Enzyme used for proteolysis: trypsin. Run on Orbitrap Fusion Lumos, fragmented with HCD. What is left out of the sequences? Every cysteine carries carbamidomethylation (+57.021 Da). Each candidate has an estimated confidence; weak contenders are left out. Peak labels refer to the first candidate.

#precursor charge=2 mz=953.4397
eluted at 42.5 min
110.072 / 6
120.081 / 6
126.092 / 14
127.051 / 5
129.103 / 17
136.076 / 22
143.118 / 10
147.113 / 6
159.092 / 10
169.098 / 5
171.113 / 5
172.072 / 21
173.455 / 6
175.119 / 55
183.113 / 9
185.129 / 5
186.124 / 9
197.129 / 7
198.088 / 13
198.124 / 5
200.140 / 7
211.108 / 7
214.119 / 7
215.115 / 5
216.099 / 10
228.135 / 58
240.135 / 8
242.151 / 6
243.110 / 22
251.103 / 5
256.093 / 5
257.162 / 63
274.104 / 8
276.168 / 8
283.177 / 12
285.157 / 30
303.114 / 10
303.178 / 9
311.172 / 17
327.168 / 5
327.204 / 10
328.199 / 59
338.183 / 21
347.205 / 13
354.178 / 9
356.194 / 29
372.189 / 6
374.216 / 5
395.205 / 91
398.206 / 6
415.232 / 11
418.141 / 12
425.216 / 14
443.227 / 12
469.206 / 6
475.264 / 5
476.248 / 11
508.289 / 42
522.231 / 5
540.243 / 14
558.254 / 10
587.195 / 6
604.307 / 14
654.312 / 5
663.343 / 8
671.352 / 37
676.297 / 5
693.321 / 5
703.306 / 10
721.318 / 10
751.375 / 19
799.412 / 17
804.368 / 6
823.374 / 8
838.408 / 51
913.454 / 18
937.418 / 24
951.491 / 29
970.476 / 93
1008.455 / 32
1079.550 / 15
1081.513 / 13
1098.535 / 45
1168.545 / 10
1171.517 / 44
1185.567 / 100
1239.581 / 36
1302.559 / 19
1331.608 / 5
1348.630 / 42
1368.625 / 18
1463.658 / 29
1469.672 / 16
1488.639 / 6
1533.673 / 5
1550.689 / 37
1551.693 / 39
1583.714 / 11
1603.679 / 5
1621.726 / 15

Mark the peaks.
1185.567 (y10); 970.476 (y8); 395.205 (y3); 257.162 (a4); 328.199 (a5); 228.135 (internal-GGL); 175.119 (y1); 1098.535 (y9); 1348.630 (y11); 508.289 (y4); 1551.693 (y13 isotope); 1550.689 (y13); 671.352 (y5); 285.157 (b4); 356.194 (b5); 1463.658 (y12); 136.076 (imm Y); 243.110 (internal-NQ); 172.072 (b3); 338.183 (y2); 913.454 (y7); 799.412 (y6); 1621.726 (y14); 540.243 (b7-H2O); 425.216 (b6-H2O); 1081.513 (y9-NH3); 198.088 (internal-SQ-H2O); 443.227 (b6); 415.232 (a6); 703.306 (b8-H2O); 1168.545 (y10-NH3); 216.099 (internal-SQ); 721.318 (b8); 143.118 (internal-GL-CO); 558.254 (b7); 274.104 (internal-ASD); 242.151 (internal-GLA); 1533.673 (y13-NH3); 185.129 (internal-LA); 1331.608 (y11-NH3); 251.103 (internal-YS); 256.093 (internal-ASD-H2O); 215.115 (internal-NQ-CO); 693.321 (a8); 171.113 (internal-GL)

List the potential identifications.
GGGLASDYSQGNQYLGYR
Probability: 99%

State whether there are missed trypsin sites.
Zero.

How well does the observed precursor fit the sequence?
The deviation from the calculated m/z of 953.4399 is -0.2 ppm.